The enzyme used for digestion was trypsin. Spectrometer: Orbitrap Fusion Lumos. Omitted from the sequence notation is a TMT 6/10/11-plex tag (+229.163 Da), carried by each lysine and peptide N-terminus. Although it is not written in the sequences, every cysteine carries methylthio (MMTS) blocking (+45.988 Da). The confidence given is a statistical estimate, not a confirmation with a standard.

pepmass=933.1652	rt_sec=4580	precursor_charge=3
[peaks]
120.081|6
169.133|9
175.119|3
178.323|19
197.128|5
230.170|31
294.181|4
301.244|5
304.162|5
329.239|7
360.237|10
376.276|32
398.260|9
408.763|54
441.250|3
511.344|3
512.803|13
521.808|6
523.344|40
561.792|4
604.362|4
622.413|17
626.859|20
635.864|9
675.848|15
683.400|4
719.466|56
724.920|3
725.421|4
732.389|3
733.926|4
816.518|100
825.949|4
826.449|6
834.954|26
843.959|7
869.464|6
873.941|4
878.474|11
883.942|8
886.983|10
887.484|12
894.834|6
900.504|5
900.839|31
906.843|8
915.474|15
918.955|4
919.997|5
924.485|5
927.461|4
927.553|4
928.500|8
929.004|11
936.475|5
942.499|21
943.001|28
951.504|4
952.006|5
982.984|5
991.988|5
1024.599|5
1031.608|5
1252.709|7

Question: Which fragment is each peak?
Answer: y1 +K (376.276) | y2 +F (523.344) | y3 +V (622.413) | y4 +P (719.466) | y4++ (360.237) | y5 +P (816.518) | y5++ (408.763) | y7 +SQ (1031.608) | b1 +V (329.239) | b7++ (561.792) | b9++ +LD (675.848) | b10++ +L (732.389) | b13++ +TSD (883.942) | b14++ +S (927.461) | y6-NH3 (927.553) | b2-H3PO4 (398.260) | b3-H3PO4 (511.344) | b7-H3PO4 (1024.599) | b7-H3PO4++ (512.803) | b9-H3PO4 (1252.709) | b9-H3PO4++ (626.859) | b10-H3PO4++ (683.400) | b11-H3PO4++ (733.926) | b13-H3PO4++ (834.954) | b14-H3PO4++ (878.474) | b15-H3PO4++ (942.499) | b15-NH3++ (982.984) | a1 (301.244) | p-H3PO4+++ (900.504) | int PV-CO (169.133) | int PV (197.128) | int PPV (294.181) | int PPVF (441.250) | F immonium (120.081) | tag ion (230.170) | b15-H3PO4++ M+1 (943.001)

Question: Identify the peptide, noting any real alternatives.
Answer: VS(ph)LERLDLDLTSDSQPPVFK (confidence 99%)

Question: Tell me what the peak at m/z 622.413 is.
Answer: The peak at m/z 622.413 is the ion y3, which here means the last 3 residues (VFK), charge 1+.